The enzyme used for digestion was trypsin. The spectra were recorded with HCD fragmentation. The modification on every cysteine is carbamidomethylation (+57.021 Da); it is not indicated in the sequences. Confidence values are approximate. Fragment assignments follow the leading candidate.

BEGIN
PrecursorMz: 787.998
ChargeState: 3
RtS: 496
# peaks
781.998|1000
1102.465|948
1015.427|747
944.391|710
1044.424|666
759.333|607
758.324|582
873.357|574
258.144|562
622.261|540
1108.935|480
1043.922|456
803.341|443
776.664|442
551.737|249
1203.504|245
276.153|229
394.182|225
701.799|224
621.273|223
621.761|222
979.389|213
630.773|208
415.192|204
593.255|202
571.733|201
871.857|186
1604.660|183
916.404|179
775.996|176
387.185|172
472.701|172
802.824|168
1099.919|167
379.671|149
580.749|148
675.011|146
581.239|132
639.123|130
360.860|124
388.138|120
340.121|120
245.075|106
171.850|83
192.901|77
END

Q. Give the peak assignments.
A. {"int. ED": 245.075, "y2-18": 258.144, "y2": 276.153, "y6(2+)": 379.671, "y3-18": 387.185, "b6(2+)": 394.182, "b3": 415.192, "y8(2+)": 472.701, "y10(2+)": 551.737, "b9-17(2+)": 571.733, "y11-18(2+)": 593.255, "y5": 621.273, "b10-18(2+)": 621.761, "b10-17(2+)": 622.261, "b10(2+)": 630.773, "y6": 758.324, "precursor-18(3+)": 781.998, "b14(2+)": 802.824, "y7": 873.357, "b7": 916.404, "y8": 944.391, "b17(2+)": 979.389, "y9": 1015.427, "b18(2+)": 1043.922, "b18(2+) isotope": 1044.424, "b19-17(2+)": 1099.919, "y10": 1102.465, "y11": 1203.504, "b14": 1604.660}

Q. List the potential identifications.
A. REEKEDEENTSAADHSEEEK, 90%

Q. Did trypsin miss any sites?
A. 2, after R1 and K4.

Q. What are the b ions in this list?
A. b3, b6, b7, b10, b14, b17 and b18.

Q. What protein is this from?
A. Transcription factor E2-alpha (TCF3, P15923), residues 499 to 518.